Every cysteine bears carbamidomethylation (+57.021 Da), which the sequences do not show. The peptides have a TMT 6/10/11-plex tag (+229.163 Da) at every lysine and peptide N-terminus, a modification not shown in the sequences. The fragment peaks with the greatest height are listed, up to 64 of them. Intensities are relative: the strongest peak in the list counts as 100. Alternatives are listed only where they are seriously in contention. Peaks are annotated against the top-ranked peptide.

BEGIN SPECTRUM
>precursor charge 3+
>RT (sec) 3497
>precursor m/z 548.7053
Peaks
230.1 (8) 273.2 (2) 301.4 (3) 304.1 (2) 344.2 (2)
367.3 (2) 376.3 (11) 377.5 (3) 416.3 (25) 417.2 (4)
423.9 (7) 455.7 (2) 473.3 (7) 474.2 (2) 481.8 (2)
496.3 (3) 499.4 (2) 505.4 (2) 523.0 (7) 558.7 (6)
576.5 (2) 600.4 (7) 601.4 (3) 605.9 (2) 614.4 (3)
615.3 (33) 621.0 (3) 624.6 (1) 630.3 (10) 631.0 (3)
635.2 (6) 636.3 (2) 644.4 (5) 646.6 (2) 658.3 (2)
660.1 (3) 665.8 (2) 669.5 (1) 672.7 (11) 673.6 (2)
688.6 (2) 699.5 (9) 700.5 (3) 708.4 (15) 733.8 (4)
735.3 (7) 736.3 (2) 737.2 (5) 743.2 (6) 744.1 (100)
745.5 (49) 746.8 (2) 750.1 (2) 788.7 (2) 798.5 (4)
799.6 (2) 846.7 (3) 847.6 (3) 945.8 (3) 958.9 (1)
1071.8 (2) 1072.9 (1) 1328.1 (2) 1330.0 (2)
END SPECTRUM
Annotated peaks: 376.3: y1 | 846.7: y3 | 423.9: y3^2 | 945.8: y4 | 473.3: y4^2 | 523.0: y5^2 | 615.3: y7^2 | 672.7: y8^2 | 416.3: b2 | 600.4: b4 | 699.5: b5 | 798.5: b6 | 635.2: b8^2 | 273.2: a1 | 377.5: y1+i | 417.2: b2+i | 601.4: b4+i | 700.5: b5+i | 799.6: b6+i
Sequence: ADLAVVLKK
Assignment confidence: 99%
Molecular formula: C68[13C]12H141N14[15N]3O18
Theoretical neutral mass: 1643.0954 Da
Backbone bonds with an ion: 6 of 8
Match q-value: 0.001
Taxon: Pelagomonas calceolata

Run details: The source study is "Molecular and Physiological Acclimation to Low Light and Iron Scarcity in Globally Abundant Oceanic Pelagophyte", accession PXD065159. Sampled organism(s): Pelagomonas calceolata. The study examines how the marine pelagophyte Pelagomonas calceolata acclimates to combined iron and light limitation. Cultures grown at high or low light and iron replete, deplete, or iron-resupplied were sampled at day and night for TMT-labelled proteomics, pooled into five TMT 10-plex sets with internal reference channels and fractionated by high-pH chromatography. Cell pellets lysed, proteins reduced, alkylated, trypsin digested, C18 desalted, TMT10plex labelled with pooled reference channels, five sets fractionated by high-pH C18 and analysed on an LTQ Orbitrap Velos. Experimental condition: strain: CCMP1756; material: cells; medium: Aquil synthetic seawater; mixed conditions: iron replete, deplete and resupply at high and low light, day and night, plus pooled reference; fraction: 10. Protein digestion was performed with trypsin. Instrument: LTQ Orbitrap Velos (fragmentation by CID). MS2 resolution: low (0.5 m/z tolerance).